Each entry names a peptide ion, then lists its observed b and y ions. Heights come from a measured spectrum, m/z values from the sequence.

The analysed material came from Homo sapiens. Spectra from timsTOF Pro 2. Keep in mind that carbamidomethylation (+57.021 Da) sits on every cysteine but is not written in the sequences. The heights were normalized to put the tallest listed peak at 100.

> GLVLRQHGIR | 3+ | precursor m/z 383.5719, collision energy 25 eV
270.187, int 52 <b5²⁺>
345.224, int 100 <y3>
383.725, int 45 <y6²⁺>
431.256, int 42 <b8²⁺>
440.267, int 71 <y7²⁺>
482.283, int 63 <y4>
489.801, int 44 <y8²⁺>
610.342, int 62 <y5>
667.425, int 42 <b6>
766.443, int 29 <y6>
804.484, int 32 <b7>

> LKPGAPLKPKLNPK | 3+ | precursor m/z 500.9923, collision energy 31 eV
244.166, int 100 <y2>
339.239, int 30 <b3>
348.724, int 69 <y6²⁺>
358.208, int 37 <y3>
412.771, int 31 <y7²⁺>
471.293, int 55 <y4>
517.840, int 36 <y9²⁺>
553.358, int 57 <y10²⁺>
564.350, int 76 <b6>
581.869, int 63 <y11²⁺>
630.395, int 75 <y12²⁺>
696.440, int 75 <y6>
824.535, int 16 <y7>
937.619, int 16 <y8>
1034.672, int 52 <y9>

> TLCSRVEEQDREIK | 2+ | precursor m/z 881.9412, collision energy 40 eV
260.197, int 39 <y2>
462.202, int 43 <b4>
545.341, int 24 <y4>
660.367, int 100 <y5>
1218.542, int 43 <b10>
1503.686, int 62 <b12>
1616.770, int 43 <b13>

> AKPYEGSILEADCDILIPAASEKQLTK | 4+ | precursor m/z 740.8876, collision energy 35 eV
297.192, int 8 <b3>
423.721, int 15 <b8²⁺>
480.263, int 57 <b9²⁺>
488.277, int 19 <y9²⁺>
536.803, int 100 <y10²⁺>
544.785, int 20 <b10²⁺>
580.303, int 37 <b11²⁺>
593.346, int 54 <y11²⁺>
646.320, int 34 <b6>
649.888, int 25 <y12²⁺>
706.430, int 19 <y13²⁺>
733.352, int 54 <b7>
763.943, int 29 <y14²⁺>
833.473, int 10 <y7>
843.958, int 44 <y15²⁺>
846.436, int 48 <b8>
888.430, int 18 <b16²⁺>
901.472, int 45 <y16²⁺>
904.510, int 7 <y8>
936.990, int 26 <y17²⁺>
959.520, int 48 <b9>
975.547, int 34 <y9>
993.498, int 18 <b18²⁺>
1001.512, int 18 <y18²⁺>
1058.054, int 40 <y19²⁺>
1072.600, int 77 <y10>
1088.562, int 8 <b10>
1159.599, int 18 <b11>
1185.684, int 31 <y11>
1274.626, int 16 <b12>
1298.768, int 16 <y12>
1526.879, int 9 <y14>

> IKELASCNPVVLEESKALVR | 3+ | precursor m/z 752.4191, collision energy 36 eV
242.186, int 58 <b2>
371.229, int 26 <b3>
387.271, int 24 <y3>
401.743, int 46 <y7²⁺>
458.309, int 32 <y4>
466.264, int 100 <y8²⁺>
484.313, int 54 <b4>
507.258, int 28 <b9²⁺>
522.806, int 47 <y9²⁺>
555.350, int 30 <b5>
556.792, int 11 <b10²⁺>
572.340, int 73 <y10²⁺>
606.326, int 39 <b11²⁺>
621.874, int 36 <y11²⁺>
642.382, int 23 <b6>
670.401, int 99 <y12²⁺>
673.436, int 29 <y6>
727.390, int 27 <b13²⁺>
727.422, int 41 <y13²⁺>
850.954, int 49 <y15²⁺>
886.472, int 32 <y16²⁺>
916.456, int 12 <b8>
931.521, int 12 <y8>
943.014, int 47 <y17²⁺>
991.535, int 11 <b18²⁺>
1007.536, int 48 <y18²⁺>
1044.605, int 45 <y9>
1112.577, int 50 <b10>
1143.673, int 37 <y10>
1211.645, int 43 <b11>
1242.742, int 11 <y11>
1339.794, int 22 <y12>
1453.837, int 24 <y13>

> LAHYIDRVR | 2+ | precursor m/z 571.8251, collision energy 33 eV
274.187, int 34 <y2>
322.187, int 100 <b3>
430.288, int 24 <y3>
485.251, int 23 <b4>
545.315, int 18 <y4>
598.335, int 13 <b5>
658.399, int 17 <y5>
713.362, int 27 <b6>
821.463, int 17 <y6>
869.463, int 23 <b7>
958.522, int 5 <y7>
968.531, int 10 <b8>

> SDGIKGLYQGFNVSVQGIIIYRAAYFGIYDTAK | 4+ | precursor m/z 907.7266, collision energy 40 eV
260.088, int 28 <b3>
319.198, int 32 <y3>
373.172, int 22 <b4>
434.225, int 41 <y4>
481.751, int 73 <b9²⁺>
501.267, int 49 <b5>
510.261, int 77 <b10²⁺>
558.288, int 23 <b6>
583.796, int 55 <b11²⁺>
597.288, int 21 <y5>
640.817, int 10 <b12²⁺>
671.372, int 12 <b7>
690.351, int 58 <b13²⁺>
733.867, int 9 <b14²⁺>
767.393, int 21 <y7>
769.886, int 34 <y13²⁺>
826.428, int 26 <y14²⁺>
834.436, int 11 <b8>
882.970, int 21 <y15²⁺>
914.462, int 36 <y8>
939.512, int 21 <y16²⁺>
962.494, int 30 <b9>
968.022, int 78 <y17²⁺>
1019.516, int 25 <b10>
1032.052, int 100 <y18²⁺>
1077.525, int 18 <y9>
1081.586, int 46 <y19²⁺>
1125.102, int 68 <y20²⁺>
1127.099, int 55 <b21²⁺>
1166.584, int 24 <b11>
1174.636, int 47 <y21²⁺>
1219.599, int 24 <y11>
1231.658, int 40 <y22²⁺>
1240.668, int 50 <b23²⁺>
1276.187, int 46 <b24²⁺>
1280.627, int 43 <b12>
1305.192, int 43 <y23²⁺>
1333.703, int 19 <y24²⁺>
1564.316, int 24 <y28²⁺>
1565.796, int 26 <b15>

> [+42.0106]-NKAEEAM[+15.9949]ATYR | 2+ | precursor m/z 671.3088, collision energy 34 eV
338.182, int 34 <y2>
356.193, int 66 <b3>
485.235, int 100 <b4>
657.302, int 89 <y5>
685.315, int 18 <b6>
857.382, int 82 <y7>
986.425, int 100 <y8>

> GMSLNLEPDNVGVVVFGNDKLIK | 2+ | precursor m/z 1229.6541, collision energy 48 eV
501.376, int 100 <y4>
616.312, int 83 <b6>
616.403, int 16 <y5>
745.355, int 41 <b7>
787.467, int 86 <y7>
934.536, int 36 <y8>
1033.604, int 58 <y9>
1288.762, int 19 <y12>
1524.773, int 64 <b15>